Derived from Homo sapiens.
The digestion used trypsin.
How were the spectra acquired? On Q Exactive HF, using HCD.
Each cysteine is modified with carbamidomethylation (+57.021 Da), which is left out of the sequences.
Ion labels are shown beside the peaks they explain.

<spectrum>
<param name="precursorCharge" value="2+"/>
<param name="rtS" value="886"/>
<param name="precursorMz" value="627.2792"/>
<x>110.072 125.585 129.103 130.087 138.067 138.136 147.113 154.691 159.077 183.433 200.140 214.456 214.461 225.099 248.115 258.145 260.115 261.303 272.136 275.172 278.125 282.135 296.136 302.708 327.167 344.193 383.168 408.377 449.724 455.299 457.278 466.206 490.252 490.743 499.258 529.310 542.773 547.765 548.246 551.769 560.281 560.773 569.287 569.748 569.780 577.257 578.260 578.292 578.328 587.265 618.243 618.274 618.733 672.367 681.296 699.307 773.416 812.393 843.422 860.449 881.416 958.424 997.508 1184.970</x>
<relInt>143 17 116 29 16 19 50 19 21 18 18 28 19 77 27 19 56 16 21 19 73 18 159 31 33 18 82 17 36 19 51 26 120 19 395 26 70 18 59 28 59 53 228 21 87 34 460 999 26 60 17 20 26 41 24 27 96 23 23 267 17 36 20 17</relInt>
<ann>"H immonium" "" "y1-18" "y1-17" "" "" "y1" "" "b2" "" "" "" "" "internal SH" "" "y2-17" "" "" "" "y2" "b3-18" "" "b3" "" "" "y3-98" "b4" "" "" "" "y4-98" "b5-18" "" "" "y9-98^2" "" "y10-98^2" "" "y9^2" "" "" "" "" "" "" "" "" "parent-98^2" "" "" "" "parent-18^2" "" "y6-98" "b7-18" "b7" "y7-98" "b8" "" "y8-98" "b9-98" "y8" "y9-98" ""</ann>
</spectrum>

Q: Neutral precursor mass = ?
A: From (m/z − 1.00728) × 2 we get 1252.544 Da.

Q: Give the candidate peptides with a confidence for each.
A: ASHSTSQLS[Phospho]QK, almost certain, 98%

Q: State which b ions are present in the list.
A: b2, b3, b4, b7 and b8.

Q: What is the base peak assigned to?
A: mz=578.292; ion=parent-98^2; description=the whole peptide after loss of phosphoric acid

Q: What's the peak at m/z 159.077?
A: The ion b2 accounts for m/z 159.077: the first 2 residues (AS), charge 1+.

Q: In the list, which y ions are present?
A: y1, y2, y8 and y9.